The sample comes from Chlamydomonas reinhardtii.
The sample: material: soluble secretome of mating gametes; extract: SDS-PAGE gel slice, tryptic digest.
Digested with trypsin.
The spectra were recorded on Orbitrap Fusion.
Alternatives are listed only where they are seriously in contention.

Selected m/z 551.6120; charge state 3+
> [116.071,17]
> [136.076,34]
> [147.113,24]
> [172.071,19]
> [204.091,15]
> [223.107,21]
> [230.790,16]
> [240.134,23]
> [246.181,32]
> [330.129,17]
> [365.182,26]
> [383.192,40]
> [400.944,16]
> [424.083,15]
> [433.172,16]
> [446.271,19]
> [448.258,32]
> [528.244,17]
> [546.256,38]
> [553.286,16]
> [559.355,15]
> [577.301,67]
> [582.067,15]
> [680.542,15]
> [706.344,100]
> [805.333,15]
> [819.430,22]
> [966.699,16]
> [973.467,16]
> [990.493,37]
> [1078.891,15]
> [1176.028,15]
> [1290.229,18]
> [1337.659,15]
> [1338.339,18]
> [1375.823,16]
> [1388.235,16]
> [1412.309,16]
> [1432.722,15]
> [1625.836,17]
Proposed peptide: EALSYVGNIEEAMVK (very strong)
PTMs: none | Theoretical neutral mass: 1651.8127 Da | Mass error: +0.9 ppm | Cleavages seen: 7 of 14 | Protein: peptidylprolyl isomerase (CHLRE_03g189800v5, A8IRU6) | Position in protein: 185-199 | Precursor neutral mass: 1651.814 Da | Stretches of unproven order: E1-V6, G7-N8, A12-M13
Fragment annotation:
> [116.071,17] unknown
> [136.076,34] imm(Y)
> [147.113,24] y1
> [172.071,19] internal-GN
> [204.091,15] unknown
> [223.107,21] unknown
> [230.790,16] unknown
> [240.134,23] unknown
> [246.181,32] y2
> [330.129,17] internal-EEA
> [365.182,26] unknown
> [383.192,40] b4-H2O
> [400.944,16] unknown
> [424.083,15] unknown
> [433.172,16] unknown
> [446.271,19] unknown
> [448.258,32] y4
> [528.244,17] unknown
> [546.256,38] b5-H2O
> [553.286,16] unknown
> [559.355,15] unknown
> [577.301,67] y5
> [582.067,15] unknown
> [680.542,15] unknown
> [706.344,100] y6
> [805.333,15] unknown
> [819.430,22] y7
> [966.699,16] unknown
> [973.467,16] y9-NH3
> [990.493,37] y9
> [1078.891,15] unknown
> [1176.028,15] unknown
> [1290.229,18] unknown
> [1337.659,15] unknown
> [1338.339,18] unknown
> [1375.823,16] unknown
> [1388.235,16] unknown
> [1412.309,16] unknown
> [1432.722,15] unknown
> [1625.836,17] unknown